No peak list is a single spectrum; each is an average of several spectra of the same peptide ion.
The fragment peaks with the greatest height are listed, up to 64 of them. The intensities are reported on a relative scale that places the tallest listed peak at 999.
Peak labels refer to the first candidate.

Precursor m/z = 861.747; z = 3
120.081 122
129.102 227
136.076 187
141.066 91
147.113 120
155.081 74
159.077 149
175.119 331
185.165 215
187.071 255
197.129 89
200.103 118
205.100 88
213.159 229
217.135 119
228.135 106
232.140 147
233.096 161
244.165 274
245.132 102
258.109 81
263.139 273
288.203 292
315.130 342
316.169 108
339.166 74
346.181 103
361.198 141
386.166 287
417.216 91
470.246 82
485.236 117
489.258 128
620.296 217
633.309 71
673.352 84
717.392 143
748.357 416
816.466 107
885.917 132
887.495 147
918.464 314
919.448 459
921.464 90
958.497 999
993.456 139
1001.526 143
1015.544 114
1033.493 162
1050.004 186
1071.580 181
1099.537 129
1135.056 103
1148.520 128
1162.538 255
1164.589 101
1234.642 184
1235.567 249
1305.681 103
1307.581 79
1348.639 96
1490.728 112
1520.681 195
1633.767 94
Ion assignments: y1 +R at 175.119 | y2 +W at 361.198 | y3 +Q at 489.258 | y3^2+ at 245.132 | y4 +M at 620.296 | y5 +Q at 748.357 | y7 +GI at 918.464 | y8 +D at 1033.493 | y9 +D at 1148.520 | y13 at 1520.681 | y14 +L at 1633.767 | y15^2+ +H at 885.917 | y17^2+ +SQ at 993.456 | y18^2+ +L at 1050.004 | y19^2+ +V at 1099.537 | y20^2+ +A at 1135.056 | b2 +GE at 187.071 | b3 +Q at 315.130 | b4 +A at 386.166 | b5 +V at 485.236 | a2 at 159.077
Sequences that fit:
1) GEQAVLSQHLGDLSDDGIQMQWR (confidence 99%)
Modifications: none; Protein match: Carbamoyltransferase HypF (hypF, P30131); Stretches of unproven order: G1-E2, S7-Q8, G11-S14, G17-I18

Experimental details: Sample from Escherichia coli. These are HCD spectra.